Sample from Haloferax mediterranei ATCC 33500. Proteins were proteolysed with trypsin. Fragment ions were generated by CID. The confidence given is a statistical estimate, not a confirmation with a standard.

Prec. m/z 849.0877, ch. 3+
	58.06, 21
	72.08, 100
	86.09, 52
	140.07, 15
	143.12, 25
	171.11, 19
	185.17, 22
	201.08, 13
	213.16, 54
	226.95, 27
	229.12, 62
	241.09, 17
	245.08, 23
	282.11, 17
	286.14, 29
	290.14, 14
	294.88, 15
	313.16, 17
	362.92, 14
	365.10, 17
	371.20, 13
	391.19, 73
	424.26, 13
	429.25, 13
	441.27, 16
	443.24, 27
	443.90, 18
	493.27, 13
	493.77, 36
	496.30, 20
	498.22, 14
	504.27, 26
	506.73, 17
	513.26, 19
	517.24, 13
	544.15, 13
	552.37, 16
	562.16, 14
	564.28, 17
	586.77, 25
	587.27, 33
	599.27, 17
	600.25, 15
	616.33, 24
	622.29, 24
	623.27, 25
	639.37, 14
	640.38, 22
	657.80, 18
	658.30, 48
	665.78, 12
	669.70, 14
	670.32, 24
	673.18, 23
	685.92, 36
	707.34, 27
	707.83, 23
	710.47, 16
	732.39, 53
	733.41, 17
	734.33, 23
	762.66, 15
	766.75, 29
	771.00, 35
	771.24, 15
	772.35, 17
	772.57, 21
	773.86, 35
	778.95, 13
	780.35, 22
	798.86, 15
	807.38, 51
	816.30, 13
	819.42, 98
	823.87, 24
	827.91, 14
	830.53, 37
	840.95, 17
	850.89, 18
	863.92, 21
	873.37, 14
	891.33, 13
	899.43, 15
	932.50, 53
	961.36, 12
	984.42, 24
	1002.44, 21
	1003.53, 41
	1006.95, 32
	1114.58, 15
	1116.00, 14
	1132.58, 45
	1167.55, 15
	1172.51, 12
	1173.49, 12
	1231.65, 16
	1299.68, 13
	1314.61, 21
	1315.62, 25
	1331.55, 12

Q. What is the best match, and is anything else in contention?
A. IVVESDDDEVAAAVEALSDLLSER - 99%

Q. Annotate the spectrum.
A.
72.08,V immonium
86.09,L/I immonium
185.17,a2
213.16,b2
391.19,y3
441.27,b4
493.27,y9-H2O++
493.77,y9-NH3++
504.27,y4
616.33,y11++
732.39,y6
819.42,y7
873.37,b8
932.50,y8
984.42,b9-H2O
1002.44,b9
1003.53,y9
1114.58,y10-H2O
1132.58,y10
1172.51,b11
1231.65,y11
1314.61,b13
1315.62,b13 13C

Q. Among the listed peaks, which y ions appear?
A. y3, y4, y6, y7, y8, y9, y10 and y11.

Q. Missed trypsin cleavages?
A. No missed cleavages.

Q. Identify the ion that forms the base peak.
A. That's V immonium at m/z 72.08, in other words the immonium ion of valine.

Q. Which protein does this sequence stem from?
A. Isoleucine--tRNA ligase (ileS, M0J5W5), residues 864 to 887.